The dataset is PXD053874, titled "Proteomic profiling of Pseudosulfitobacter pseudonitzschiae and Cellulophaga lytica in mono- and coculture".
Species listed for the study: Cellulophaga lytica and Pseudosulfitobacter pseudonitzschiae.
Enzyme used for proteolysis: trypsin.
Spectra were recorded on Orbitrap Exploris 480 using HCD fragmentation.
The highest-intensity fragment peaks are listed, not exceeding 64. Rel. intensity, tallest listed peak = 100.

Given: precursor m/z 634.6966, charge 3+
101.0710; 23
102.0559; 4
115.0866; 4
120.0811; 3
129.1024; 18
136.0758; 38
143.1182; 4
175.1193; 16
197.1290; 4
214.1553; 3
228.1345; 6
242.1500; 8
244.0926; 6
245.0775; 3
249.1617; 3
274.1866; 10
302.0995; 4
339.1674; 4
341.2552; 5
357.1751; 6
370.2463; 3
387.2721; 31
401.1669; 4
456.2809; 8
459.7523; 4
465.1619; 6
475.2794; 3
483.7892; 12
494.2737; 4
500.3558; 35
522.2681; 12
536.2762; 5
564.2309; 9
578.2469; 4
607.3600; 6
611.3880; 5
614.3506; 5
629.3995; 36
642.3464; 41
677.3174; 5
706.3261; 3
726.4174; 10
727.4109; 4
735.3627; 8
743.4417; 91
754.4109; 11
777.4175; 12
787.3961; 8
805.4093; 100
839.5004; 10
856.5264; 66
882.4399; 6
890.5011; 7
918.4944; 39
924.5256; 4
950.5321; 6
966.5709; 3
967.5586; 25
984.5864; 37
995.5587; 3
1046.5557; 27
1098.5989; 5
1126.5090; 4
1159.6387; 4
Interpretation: KIVDGEYIQLNEILVR
Confidence: 99%
Mods: none
Calculated mass: 1901.0622 Da
Mass error: +3.0 ppm
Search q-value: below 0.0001
Protein: Band 7 protein (Celly_2960, F0RCP5)
Location: 158-173
Protein's organism: Cellulophaga lytica
Precursor neutral mass: 1901.068 Da
Order not fixed by the main ion series: K1-V3, G5-E6
Labelled peaks:
101.0710	immonium Q
102.0559	immonium E
136.0758	immonium Y
175.1193	y1
214.1553	int IQ-CO
228.1345	int LN
242.1500	int IQ
244.0926	int NE
274.1866	y2
302.0995	int DGE
339.1674	int LNE-H2O
341.2552	b3
357.1751	int LNE
370.2463	y3-NH3
387.2721	y3
401.1669	int VDGE
456.2809	b4
459.7523	b8(2+)
465.1619	int DGEY
483.7892	y8-H2O(2+)
500.3558	y4
611.3880	y5-H2O
614.3506	a6
629.3995	y5
642.3464	b6
726.4174	y6-NH3
743.4417	y6
777.4175	a7
787.3961	b7-H2O
805.4093	b7
839.5004	y7-NH3
856.5264	y7
890.5011	a8
918.4944	b8
966.5709	y8-H2O
967.5586	y8-NH3
984.5864	y8
1046.5557	b9
1159.6387	b10